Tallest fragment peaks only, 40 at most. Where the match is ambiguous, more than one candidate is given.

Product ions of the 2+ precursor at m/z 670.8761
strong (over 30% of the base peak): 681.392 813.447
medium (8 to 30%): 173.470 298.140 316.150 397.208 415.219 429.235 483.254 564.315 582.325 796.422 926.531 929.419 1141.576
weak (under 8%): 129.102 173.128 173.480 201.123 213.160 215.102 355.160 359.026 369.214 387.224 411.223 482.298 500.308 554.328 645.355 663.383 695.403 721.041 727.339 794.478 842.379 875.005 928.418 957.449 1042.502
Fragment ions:
| m/z | ion |
|---|---|
| 173.128 | internal-TV-CO |
| 201.123 | internal-TV |
| 213.160 | internal-VI |
| 215.102 | b2 |
| 298.140 | b3-H2O |
| 316.150 | b3 |
| 355.160 | internal-PAGE |
| 387.224 | a4 |
| 397.208 | b4-H2O |
| 415.219 | b4 |
| 429.235 | internal-DTVI |
| 483.254 | internal-PAGEK |
| 582.325 | internal-PAGEKV |
| 645.355 | y6 |
| 796.422 | y8-NH3 |
| 813.447 | y8 |
| 926.531 | y9 |
Putative peptide: VDTVIPAGEKVVN
Probability correct: 0.90
Chemical formula: C59H101N15O20
Calculated mass: 1339.7347 Da
Precursor mass error: +2.2 ppm
Explained intensity: 65%
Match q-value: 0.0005
Organism: Homo sapiens

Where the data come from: The sample was prepared from Homo sapiens. Cells lysed, HLA-DQ purified with anti-DQ antibody (SPV-L3), peptides eluted with acetic acid, RP-HPLC fractionated, concatenated fractions analysed by nanoLC on Orbitrap Fusion, data-dependent acquisition. Conditions of this sample: material: B lymphoblastoid cells (EBV-transformed), HLA-DQ8 immunopurified peptides; extract: anti-HLA-DQ immunoaffinity, acid elution. No protease digestion was performed before the peptides were measured. Instrument used: Orbitrap Fusion.